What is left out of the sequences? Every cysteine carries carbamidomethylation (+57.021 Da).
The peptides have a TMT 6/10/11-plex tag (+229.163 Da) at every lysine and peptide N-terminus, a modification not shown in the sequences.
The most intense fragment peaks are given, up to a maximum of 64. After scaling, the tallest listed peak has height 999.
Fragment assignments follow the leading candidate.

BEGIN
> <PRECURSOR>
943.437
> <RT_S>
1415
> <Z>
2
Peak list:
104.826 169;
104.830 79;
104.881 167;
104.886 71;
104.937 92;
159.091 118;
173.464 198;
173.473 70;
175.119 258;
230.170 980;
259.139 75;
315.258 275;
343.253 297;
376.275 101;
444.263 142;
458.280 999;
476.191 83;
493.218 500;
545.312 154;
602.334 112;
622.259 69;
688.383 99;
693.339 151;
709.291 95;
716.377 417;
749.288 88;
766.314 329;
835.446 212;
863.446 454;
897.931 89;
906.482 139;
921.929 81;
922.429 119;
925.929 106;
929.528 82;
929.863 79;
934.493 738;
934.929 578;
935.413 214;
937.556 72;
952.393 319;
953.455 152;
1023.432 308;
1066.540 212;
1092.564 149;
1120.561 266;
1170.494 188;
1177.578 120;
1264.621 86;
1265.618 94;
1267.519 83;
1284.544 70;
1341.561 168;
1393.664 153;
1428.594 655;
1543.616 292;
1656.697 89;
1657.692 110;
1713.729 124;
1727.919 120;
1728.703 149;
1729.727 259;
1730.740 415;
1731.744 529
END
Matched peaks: 175.119 y1 +R | 493.218 y4 +GCT | 622.259 y5 +E | 709.291 y6 +S | 766.314 y7 +G | 952.393 y8 +W | 1023.432 y9 +A | 1170.494 y10 +F | 1284.544 y11 +N | 1341.561 y12 +G | 1428.594 y13 +S | 1543.616 y14 +D | 343.253 b1 +L | 458.280 b2 +D | 545.312 b3 +S | 602.334 b4 +G | 716.377 b5 +N | 863.446 b6 +F | 1120.561 b8 +AW | 1177.578 b9 +G | 1264.621 b10 +S | 1393.664 b11 +E | 259.139 y2-NH3 | 476.191 y4-NH3 | 749.288 y7-NH3 | 1267.519 y11-NH3 | 315.258 a1 | 688.383 a5 | 835.446 a6 | 1092.564 a8 | 934.929 precursor-NH3²⁺ | 159.091 imm W | 230.170 whole tag | 1265.618 b10 13C
Rank 1: LDSGNFAWGSEGCTR (confidence 99%)
Chemical formula: C77[13C]4H121N22[15N]O27S
Explained intensity: 64%
Bond coverage: 12 of 14
Protein match: 40S ribosomal protein S8 (CTHT_0005360, G0RY45)
Residues: 60-74
Taxon: Chaetomium thermophilum

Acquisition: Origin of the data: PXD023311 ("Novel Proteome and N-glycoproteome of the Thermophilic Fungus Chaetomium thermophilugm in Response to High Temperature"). Sample organism: Thermochaetoides thermophila. Sample conditions: strain: CGMCC 3.17990; material: mycelium; medium: CCM medium; time: 3 days growth; temperature: 30, 50 and 55 °C mixed in one TMT set; fraction: 2. Digested with trypsin. MS instrument: Q Exactive Plus | fragmentation: HCD.